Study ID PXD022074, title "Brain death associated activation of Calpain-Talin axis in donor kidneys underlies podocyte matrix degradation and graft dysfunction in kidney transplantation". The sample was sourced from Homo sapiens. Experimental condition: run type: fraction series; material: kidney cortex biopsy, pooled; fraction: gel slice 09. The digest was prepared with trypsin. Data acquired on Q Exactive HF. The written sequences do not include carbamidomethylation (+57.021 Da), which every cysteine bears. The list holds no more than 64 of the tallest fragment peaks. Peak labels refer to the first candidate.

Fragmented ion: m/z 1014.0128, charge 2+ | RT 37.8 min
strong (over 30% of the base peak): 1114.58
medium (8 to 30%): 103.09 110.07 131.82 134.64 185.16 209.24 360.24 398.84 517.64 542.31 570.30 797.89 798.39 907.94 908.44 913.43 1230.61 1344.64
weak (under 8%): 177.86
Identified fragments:
m/z 110.07: H immonium
m/z 185.16: a2
m/z 360.24: y3
m/z 542.31: a5
m/z 570.30: b5
m/z 797.89: y14 2+
m/z 798.39: y14 2+ isotope
m/z 907.94: y16 2+
m/z 908.44: y16 2+ isotope
m/z 913.43: b8
m/z 1114.58: y10
m/z 1344.64: y12
Top hit: IVYGHLDDPASQEIERGK
Confidence in the match: 90%
Modified residues: none
Elemental formula: C88H139N25O30
Monoisotopic mass: 2026.0120 Da
Precursor mass error: -0.5 ppm
Matched intensity: 78%
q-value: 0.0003
Precursor neutral mass: 2026.011 Da